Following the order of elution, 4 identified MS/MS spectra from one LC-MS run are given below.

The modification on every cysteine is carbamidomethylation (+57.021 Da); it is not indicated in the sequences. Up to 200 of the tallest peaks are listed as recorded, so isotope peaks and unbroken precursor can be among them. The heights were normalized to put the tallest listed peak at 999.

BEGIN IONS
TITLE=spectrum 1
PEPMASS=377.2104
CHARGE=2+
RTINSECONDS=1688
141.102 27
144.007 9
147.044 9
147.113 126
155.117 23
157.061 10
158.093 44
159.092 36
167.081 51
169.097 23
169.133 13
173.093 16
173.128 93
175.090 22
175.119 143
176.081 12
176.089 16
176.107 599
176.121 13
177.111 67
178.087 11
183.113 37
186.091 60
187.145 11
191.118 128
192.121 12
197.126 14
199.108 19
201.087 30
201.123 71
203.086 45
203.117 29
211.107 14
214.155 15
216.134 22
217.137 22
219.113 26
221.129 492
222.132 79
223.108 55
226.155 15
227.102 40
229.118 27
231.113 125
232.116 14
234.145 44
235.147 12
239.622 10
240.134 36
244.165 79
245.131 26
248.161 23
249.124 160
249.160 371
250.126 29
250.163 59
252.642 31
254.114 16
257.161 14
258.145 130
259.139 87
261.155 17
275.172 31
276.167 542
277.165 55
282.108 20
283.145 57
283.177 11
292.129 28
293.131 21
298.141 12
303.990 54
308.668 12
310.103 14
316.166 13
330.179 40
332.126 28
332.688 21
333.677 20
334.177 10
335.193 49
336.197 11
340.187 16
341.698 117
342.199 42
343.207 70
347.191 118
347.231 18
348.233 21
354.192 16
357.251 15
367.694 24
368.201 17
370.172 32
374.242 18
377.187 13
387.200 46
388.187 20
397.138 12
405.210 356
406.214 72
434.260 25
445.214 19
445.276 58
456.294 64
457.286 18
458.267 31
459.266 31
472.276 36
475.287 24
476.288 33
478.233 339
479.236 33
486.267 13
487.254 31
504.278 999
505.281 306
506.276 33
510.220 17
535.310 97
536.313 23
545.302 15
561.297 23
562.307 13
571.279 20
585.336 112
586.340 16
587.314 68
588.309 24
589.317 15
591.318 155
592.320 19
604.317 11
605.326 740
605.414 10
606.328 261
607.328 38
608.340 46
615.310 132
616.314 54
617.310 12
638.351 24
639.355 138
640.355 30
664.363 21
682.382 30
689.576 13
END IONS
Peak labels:
147.11,y1 +K
248.16,y2 +T
335.19,y3 +S
434.26,y4 +V
535.31,y5 +T
682.38,y6 +F
219.11,b2 +AF
664.36,y6-H2O
332.69,y6-H2O++
191.12,a2
192.12,a2 isotope
336.20,y3 isotope
536.31,y5 isotope
Likeliest peptide: AFTVSTK
P(correct): 0.90
Chemical formula: C34H56N8O11

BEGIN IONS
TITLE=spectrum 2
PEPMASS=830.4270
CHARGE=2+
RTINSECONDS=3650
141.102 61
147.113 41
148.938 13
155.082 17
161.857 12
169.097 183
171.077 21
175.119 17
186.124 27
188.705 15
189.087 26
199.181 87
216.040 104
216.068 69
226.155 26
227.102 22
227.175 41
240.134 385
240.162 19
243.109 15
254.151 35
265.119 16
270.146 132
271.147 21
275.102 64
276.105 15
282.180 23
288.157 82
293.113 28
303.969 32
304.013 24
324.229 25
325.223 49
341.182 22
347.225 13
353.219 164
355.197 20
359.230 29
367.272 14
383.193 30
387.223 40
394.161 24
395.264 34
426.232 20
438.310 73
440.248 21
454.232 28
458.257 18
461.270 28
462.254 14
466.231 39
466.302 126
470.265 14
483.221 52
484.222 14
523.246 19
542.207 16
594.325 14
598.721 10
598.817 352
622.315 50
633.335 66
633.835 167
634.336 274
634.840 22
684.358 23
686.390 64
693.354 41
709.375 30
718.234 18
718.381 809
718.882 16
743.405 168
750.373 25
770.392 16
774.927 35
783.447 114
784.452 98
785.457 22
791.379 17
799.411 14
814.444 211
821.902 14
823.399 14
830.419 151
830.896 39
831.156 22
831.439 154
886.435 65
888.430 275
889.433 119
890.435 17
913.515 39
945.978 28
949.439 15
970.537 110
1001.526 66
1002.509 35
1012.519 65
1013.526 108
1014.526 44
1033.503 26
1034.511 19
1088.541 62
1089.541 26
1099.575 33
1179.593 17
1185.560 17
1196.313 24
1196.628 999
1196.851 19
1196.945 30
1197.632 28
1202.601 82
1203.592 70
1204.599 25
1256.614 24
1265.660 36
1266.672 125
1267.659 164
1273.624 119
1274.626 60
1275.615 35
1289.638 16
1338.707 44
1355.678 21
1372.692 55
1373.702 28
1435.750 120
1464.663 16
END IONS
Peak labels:
147.11,y1 +K
347.23,y3 +SL
462.25,y4 +D
791.38,y7 +EEA
888.43,y8 +P
1001.53,y9 +L
1088.54,y10 +S
1202.60,y11 +N
1273.62,y12 +A
1372.69,y13 +V
189.09,b2 +TS
288.16,b3 +V
387.22,b4 +V
458.26,b5 +A
1185.56,y11-NH3
1256.61,y12-NH3
1355.68,y13-NH3
171.08,b2-H2O
270.15,b3-H2O
440.25,b5-H2O
359.23,a4
821.90,p-NH3++
830.42,p++
271.15,b3-H2O isotope
889.43,y8 isotope
890.44,y8 2nd isotope
1089.54,y10 isotope
1274.63,y12 isotope
1373.70,y13 isotope
Likeliest peptide: TSVVANSLPEEADSLK
P(correct): 0.90
Chemical formula: C70H118N18O28

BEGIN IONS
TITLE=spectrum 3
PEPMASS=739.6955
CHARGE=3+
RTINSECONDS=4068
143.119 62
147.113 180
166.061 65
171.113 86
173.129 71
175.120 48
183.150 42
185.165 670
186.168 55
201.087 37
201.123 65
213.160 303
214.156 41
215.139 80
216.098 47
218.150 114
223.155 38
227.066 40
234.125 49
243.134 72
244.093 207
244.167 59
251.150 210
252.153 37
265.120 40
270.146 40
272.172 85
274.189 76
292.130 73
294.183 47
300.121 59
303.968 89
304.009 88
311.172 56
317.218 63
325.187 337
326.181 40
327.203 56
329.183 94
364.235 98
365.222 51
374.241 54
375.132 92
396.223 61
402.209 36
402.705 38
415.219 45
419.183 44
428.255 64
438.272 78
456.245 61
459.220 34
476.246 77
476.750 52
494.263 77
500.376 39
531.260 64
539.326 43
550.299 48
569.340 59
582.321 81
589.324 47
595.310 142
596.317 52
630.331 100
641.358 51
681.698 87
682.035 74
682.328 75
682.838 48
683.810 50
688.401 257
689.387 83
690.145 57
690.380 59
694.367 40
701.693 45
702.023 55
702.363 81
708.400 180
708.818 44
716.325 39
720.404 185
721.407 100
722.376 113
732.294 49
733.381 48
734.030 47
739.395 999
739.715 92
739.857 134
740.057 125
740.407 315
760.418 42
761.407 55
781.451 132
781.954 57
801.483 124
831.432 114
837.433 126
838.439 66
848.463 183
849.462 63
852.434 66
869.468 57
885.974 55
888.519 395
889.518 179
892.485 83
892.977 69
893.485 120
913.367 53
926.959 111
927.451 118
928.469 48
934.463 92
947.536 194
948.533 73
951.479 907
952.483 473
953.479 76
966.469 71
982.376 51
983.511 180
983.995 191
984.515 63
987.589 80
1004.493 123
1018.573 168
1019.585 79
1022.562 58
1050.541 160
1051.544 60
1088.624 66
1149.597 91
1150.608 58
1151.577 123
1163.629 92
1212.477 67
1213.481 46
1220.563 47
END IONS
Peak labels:
147.11,y1 +K
218.15,y2 +A
317.22,y3 +V
374.24,y4 +G
244.17,y5++ +L
688.40,y7 +SN
801.48,y8 +I
888.52,y9 +S
987.59,y10 +V
1088.62,y11 +T
292.13,b2 +YQ
913.37,b8
201.12,y2-NH3
732.29,b7-H2O
1212.48,b11-H2O
734.03,p-NH3+++
889.52,y9 isotope
1213.48,b11-H2O isotope
Likeliest peptide: YQGEQGSYSETVSISNLGVAK
P(correct): 0.99
Chemical formula: C95H149N25O36

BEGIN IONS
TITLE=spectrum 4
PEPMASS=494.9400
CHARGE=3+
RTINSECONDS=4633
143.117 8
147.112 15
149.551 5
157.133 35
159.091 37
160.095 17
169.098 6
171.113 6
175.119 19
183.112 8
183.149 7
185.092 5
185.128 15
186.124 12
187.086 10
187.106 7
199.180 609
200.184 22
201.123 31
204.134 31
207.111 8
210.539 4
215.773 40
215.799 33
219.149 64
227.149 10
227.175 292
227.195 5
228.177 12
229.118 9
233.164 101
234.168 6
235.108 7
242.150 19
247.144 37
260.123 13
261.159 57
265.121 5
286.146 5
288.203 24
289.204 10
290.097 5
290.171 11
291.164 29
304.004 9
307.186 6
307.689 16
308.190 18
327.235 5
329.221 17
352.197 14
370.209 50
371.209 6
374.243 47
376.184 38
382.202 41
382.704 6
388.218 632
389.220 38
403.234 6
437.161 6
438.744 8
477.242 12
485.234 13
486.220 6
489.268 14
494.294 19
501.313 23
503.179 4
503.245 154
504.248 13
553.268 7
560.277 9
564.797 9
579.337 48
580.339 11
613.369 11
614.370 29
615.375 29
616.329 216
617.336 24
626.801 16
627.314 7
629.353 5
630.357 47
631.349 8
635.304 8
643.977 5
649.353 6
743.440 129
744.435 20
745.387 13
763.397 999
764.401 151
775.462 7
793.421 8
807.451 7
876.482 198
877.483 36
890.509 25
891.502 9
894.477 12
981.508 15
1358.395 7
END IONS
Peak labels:
175.12,y1 +R
579.34,y5
290.17,y5++
807.45,y7 +DI
894.48,y8 +S
981.51,y9 +S
564.80,y10++ +F
185.13,b2 +AL
242.15,b3 +G
157.13,a2
489.27,p-NH3+++
580.34,y5 isotope
Likeliest peptide: ALGLFSSDIPHAVR
P(correct): 0.90
Chemical formula: C67H107N19O19
Another precursor seems to contribute: VFLENVIR (2+), giving b2 247.14, y2 288.20, y4 501.31, y5 630.36, y6 743.44, y7 890.51

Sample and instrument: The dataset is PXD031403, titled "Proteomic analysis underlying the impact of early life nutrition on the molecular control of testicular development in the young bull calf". Source organism: Bos taurus. Sample details: material: testes parenchyma. Cleaved with trypsin. The instrument in this experiment was Q Exactive; ions were fragmented by HCD.